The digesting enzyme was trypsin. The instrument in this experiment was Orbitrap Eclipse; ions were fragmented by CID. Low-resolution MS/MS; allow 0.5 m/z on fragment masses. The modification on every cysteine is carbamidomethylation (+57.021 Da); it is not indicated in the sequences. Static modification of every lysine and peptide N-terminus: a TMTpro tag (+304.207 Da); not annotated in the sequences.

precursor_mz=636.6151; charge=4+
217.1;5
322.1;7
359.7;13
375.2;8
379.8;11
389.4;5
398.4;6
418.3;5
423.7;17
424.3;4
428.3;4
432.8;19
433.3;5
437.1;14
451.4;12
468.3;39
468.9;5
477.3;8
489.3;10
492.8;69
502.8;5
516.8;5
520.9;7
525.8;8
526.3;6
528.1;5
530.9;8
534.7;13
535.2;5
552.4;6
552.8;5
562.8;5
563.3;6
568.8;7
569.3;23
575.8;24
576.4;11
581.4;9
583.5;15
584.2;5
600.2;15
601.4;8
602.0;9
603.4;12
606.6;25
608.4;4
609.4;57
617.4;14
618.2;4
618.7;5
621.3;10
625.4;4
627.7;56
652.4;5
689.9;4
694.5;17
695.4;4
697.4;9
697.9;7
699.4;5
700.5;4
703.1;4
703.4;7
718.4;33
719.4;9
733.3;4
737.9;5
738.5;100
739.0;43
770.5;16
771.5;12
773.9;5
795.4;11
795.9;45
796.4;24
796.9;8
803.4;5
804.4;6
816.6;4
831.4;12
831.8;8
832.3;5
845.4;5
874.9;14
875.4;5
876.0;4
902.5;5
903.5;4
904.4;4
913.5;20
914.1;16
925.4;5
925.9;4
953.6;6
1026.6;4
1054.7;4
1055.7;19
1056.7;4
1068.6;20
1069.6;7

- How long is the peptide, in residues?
  17 amino acid residues.

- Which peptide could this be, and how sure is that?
  LYLTSADPEVKPALDFR [firm]

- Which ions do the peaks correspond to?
  322.1 y2, 359.7 y6 2+, 418.3 b1, 437.1 y3, 492.8 y10 3+, 563.3 b2-H2O, 575.8 y7 2+, 581.4 b2, 583.5 b8 2+, 603.4 y5-H2O, 621.3 y5, 625.4 y8 2+, 689.9 y9 2+, 694.5 b3, 695.4 b3 isotope, 697.4 b10 2+, 718.4 y6, 719.4 y6 isotope, 738.5 y10 2+, 795.4 b4, 795.9 y11 2+, 831.4 y12 2+, 874.9 y13 2+, 913.5 b11 2+, 1068.6 b7, 1069.6 b7 isotope

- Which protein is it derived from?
  Choline dehydrogenase (KY5_4921, A0A291QE08), residues 368 to 384.

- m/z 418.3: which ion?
  m/z 418.3 represents b1, namely the first residue (L), charge 1+.

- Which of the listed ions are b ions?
  b1, b2, b3, b4, b7, b8, b10 and b11.